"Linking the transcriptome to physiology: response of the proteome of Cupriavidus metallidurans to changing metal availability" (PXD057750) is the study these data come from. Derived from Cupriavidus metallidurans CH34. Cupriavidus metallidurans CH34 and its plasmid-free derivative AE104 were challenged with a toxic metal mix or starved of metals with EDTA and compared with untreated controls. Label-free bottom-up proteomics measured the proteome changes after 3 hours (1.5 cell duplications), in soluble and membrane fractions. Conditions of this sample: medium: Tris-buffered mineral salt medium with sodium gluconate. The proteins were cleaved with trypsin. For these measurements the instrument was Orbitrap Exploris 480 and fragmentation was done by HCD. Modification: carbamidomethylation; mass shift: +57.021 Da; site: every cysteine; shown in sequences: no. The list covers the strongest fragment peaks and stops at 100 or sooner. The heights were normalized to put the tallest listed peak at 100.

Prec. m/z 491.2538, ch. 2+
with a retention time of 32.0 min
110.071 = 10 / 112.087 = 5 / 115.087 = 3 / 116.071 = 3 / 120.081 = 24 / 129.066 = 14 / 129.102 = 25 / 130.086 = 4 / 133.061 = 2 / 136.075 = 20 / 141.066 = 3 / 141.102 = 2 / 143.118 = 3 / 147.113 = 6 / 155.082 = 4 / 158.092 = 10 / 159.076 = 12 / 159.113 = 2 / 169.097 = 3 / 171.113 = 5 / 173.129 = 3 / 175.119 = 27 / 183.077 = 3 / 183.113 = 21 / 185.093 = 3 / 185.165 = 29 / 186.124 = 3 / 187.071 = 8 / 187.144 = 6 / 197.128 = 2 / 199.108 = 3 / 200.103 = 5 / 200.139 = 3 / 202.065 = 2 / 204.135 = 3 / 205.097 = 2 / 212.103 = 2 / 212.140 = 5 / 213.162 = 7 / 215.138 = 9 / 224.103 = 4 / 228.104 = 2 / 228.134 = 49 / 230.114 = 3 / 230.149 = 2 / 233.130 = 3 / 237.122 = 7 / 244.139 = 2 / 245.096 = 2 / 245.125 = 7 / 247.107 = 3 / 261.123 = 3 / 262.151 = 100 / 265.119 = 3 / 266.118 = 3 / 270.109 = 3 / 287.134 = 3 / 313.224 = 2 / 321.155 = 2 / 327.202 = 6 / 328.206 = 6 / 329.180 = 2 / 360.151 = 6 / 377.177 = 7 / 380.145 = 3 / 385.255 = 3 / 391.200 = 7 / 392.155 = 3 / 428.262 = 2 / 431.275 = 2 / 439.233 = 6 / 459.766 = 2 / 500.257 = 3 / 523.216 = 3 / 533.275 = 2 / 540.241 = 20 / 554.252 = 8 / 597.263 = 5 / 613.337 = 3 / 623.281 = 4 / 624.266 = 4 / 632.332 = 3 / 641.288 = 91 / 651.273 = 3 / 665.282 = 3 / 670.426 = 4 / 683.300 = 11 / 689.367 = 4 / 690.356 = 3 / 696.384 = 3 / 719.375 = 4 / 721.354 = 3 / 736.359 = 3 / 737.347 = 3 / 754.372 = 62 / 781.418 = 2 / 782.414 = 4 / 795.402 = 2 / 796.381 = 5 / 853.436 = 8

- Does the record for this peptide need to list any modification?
  No.

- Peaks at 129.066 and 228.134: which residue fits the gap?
  The difference is 99.068, which corresponds to valine (V), residue mass 99.068.

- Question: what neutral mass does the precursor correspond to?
  That works out to 980.493 Da: (m/z − 1.00728) × 2.

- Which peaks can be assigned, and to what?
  {"y1 +R": 175.119, "y2 +S": 262.151, "y3 +D": 377.177, "y4 +Y": 540.241, "y5 +T": 641.288, "y6 +I": 754.372, "y7 +V": 853.436, "b2 +GA": 129.066, "b3 +V": 228.134, "y1-NH3": 158.092, "y2-H2O": 244.139, "y2-NH3": 245.125, "y3-NH3": 360.151, "y4-NH3": 523.216, "y5-H2O": 623.281, "y5-NH3": 624.266, "y6-H2O": 736.359, "y6-NH3": 737.347, "a3": 200.139, "internal-AV-CO": 143.118, "internal-AV": 171.113, "internal-VI-CO": 185.165, "internal-IT-CO": 187.144, "internal-IT-H2O": 197.128, "internal-VI": 213.162, "internal-IT": 215.138, "internal-TY-CO": 237.122, "internal-TY-H2O": 247.107, "internal-TY": 265.119, "internal-TYD": 380.145, "R-NH3 immonium": 112.087, "Y immonium": 136.075}

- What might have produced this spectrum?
  GAVITYDSR
Probability correct: 99%
Likely interfering peptide: DALEDTYR (2+), giving b2 187.071, y3 439.233, y4 554.252, y5 683.300, y6 796.381